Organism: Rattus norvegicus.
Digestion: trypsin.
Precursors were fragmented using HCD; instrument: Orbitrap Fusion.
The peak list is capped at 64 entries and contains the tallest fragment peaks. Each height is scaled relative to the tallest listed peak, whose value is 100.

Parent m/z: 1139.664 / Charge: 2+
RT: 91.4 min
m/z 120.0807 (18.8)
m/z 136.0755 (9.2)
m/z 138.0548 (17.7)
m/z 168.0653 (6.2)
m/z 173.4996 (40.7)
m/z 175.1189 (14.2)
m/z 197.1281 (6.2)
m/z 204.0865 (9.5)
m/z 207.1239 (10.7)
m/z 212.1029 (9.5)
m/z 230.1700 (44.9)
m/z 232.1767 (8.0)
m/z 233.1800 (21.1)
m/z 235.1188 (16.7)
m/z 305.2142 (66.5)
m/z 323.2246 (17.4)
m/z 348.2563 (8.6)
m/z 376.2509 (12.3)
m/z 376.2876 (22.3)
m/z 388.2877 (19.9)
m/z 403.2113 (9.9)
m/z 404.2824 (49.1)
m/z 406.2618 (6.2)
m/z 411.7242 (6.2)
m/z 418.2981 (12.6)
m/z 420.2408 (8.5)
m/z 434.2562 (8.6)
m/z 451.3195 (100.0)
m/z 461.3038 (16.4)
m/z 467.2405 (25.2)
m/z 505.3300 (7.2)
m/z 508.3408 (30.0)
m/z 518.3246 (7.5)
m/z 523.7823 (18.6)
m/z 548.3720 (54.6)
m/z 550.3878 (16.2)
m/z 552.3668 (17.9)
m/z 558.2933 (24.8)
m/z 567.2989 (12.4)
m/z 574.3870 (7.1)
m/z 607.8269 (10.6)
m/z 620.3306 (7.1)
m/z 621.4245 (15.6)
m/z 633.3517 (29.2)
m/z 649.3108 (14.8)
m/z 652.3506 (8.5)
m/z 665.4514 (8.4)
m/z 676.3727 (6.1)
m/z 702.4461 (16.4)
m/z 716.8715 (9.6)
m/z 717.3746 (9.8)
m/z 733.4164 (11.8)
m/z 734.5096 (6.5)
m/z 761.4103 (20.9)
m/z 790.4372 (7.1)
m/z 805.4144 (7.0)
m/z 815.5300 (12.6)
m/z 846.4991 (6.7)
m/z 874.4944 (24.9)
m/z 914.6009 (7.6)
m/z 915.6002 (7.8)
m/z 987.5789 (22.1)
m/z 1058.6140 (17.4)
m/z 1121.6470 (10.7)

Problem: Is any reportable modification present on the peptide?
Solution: Modified: yes (a TMTpro tag on the N-terminus and a TMTpro tag on K16).

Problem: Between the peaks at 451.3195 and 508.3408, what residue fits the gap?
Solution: The peaks are 57.0213 apart, matching glycine (G) with residue mass 57.0215.

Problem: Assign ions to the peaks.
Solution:
305.2142  tag ion
376.2876  a(1)
404.2824  b(1)
451.3195  y(1)
508.3408  y(2)
518.3246  b(2)
621.4245  y(3)
633.3517  b(3)
733.4164  a(4)
734.5096  y(4)
761.4103  b(4)
846.4991  a(5)
874.4944  b(5)
987.5789  b(6)
1058.6140  b(7)
1121.6470  y(8)

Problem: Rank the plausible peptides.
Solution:
1) [TMTpro]-VNDQLIAVNGESLLGK[TMTpro] 99%

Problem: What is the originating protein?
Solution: Partitioning defective 3 homolog (Pard3, Q9Z340), residues 638 to 653.